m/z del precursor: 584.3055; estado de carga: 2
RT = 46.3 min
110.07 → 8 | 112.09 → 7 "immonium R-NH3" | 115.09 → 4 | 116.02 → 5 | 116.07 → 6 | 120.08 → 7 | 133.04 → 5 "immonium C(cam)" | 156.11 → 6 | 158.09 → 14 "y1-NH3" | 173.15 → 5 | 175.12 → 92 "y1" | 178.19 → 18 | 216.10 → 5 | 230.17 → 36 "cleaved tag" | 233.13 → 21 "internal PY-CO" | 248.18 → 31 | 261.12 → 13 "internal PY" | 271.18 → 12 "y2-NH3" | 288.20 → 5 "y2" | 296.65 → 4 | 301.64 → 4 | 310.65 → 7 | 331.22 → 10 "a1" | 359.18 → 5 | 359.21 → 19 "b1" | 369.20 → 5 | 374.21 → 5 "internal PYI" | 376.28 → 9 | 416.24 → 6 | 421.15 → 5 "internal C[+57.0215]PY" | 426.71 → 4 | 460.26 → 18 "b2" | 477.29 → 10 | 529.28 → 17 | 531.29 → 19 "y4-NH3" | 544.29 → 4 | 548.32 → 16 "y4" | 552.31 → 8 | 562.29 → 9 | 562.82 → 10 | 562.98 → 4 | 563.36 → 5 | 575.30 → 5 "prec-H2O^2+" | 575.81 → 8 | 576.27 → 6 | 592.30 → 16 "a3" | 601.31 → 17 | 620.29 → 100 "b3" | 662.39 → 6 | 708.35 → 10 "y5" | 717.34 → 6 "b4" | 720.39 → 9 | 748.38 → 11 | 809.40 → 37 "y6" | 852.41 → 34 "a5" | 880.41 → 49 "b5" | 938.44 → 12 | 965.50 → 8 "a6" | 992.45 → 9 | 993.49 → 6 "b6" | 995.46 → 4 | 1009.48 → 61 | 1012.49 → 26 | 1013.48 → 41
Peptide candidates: {"[+229.1629]-ETC[+57.0215]PYIR": "confident, 99%"}
Formula: C48[13C]4H83N12[15N]O15S
Error: +0.7 ppm
Intensity explained: 58%
Cleavages seen: 6 of 6
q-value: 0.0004
Protein: Membrane cofactor protein (CD46, P15529)
Taxon: Homo sapiens
Order not shown by the fragments: none

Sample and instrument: Organism: Homo sapiens. The study examines how exposure to conventional glucose-based peritoneal dialysis fluid changes the proteome of peritoneal vascular endothelium. Omental arterioles were micro-dissected from biopsies of children on peritoneal dialysis and of age-matched controls with normal renal function, then compared by TMT multiplexed proteomics; a parallel in vitro endothelial cell model tested dialysis fluid with and without alanyl-glutamine. Proteins were digested with trypsin. Tandem mass spectra were obtained on Q Exactive by means of HCD fragmentation.